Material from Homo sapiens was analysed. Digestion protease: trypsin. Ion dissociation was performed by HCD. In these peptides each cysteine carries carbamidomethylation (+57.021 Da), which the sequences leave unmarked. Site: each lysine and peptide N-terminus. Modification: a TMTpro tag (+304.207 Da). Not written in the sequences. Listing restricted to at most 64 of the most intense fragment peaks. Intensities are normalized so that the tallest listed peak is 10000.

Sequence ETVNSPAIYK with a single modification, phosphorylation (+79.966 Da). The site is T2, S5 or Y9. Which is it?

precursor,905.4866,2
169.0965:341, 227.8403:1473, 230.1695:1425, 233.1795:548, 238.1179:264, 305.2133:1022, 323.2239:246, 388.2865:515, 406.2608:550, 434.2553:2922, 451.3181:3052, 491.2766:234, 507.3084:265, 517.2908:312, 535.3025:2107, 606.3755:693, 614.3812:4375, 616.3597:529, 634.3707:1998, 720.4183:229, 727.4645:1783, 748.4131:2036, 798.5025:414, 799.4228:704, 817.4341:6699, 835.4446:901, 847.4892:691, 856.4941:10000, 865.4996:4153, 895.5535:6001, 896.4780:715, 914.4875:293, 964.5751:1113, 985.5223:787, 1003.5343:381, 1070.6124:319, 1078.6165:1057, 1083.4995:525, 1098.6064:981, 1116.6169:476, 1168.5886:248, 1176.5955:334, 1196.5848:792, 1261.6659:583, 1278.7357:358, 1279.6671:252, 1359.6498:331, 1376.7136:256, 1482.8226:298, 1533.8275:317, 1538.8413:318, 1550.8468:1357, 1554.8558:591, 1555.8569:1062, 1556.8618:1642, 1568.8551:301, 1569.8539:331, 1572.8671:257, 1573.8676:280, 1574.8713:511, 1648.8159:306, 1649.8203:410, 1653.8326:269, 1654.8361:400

site: S5 | peptide: ETVNS[Phospho]PAIYK. The site that agrees with b2 at 535.3025, b3 at 634.3707 and b4 at 748.4131 is S5 and not T2. There is a fit between y2 at 614.3812, y3 at 727.4645 and y5 at 895.5535 and S5, and none between y2 at 614.3812, y3 at 727.4645 and y5 at 895.5535 and Y9.

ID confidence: very strong
Annotation:
169.0965	int(PA)
305.2133	whole tag
406.2608	a1
434.2553	b1
451.3181	y1
507.3084	a2
517.2908	b2-H2O
535.3025	b2
606.3755	a3
614.3812	y2
616.3597	b3-H2O
634.3707	b3
720.4183	a4
727.4645	y3
748.4131	b4
798.5025	y4
817.4341	b5-H3PO4
856.4941	precursor-H3PO4^2
895.5535	y5
896.4780	precursor-H2O^2
914.4875	b6-H3PO4
964.5751	y6-H3PO4
985.5223	b7-H3PO4
1078.6165	y7-H3PO4
1083.4995	b7
1098.6064	b8-H3PO4
1168.5886	a8
1176.5955	y7
1196.5848	b8
1261.6659	b9-H3PO4
1278.7357	y9-H3PO4
1359.6498	b9
1376.7136	y9